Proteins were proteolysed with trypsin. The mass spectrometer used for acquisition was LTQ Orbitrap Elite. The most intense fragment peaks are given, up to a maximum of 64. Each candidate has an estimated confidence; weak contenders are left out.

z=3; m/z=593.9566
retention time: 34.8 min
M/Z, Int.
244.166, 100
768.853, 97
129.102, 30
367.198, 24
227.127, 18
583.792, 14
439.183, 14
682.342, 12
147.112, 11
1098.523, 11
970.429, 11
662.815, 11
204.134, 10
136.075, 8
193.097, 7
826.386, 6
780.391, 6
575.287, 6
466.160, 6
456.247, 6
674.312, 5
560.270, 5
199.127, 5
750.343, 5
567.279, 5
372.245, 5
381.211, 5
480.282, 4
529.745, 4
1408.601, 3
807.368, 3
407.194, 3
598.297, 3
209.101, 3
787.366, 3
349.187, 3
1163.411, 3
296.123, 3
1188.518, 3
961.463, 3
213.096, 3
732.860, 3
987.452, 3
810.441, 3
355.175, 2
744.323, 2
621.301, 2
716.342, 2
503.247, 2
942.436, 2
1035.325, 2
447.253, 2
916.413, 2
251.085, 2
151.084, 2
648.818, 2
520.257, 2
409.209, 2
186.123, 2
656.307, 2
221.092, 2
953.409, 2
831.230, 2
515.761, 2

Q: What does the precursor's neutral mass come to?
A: 1778.848 Da. Working: subtract the proton mass 1.00728 from the m/z, then multiply by 3.

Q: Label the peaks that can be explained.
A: 147.112 = y1 | 244.166 = y2 | 456.247 = y4 | 682.342 = y6 | 810.441 = y7 | 515.761 = y9^2+ | 716.342 = y13^2+ | 826.386 = y15^2+ | 186.123 = b2 | 349.187 = b3 | 621.301 = b6 | 750.343 = b7 | 807.368 = b8 | 970.429 = b9 | 1098.523 = b10 | 598.297 = b11^2+ | 662.815 = b12^2+ | 768.853 = b14^2+ | 129.102 = y1-18 | 567.279 = y5-18 | 953.409 = b9-17 | 942.436 = a9 | 193.097 = internal-GY-28 | 221.092 = internal-GY | 439.183 = internal-PEPD | 136.075 = imm(Y)

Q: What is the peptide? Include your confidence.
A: KGYSNAEGYKPEPDPK
Confidence in the match: 0.99
Close rivals: none

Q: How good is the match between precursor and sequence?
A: Expected m/z 593.9565; deviation +0.2 ppm.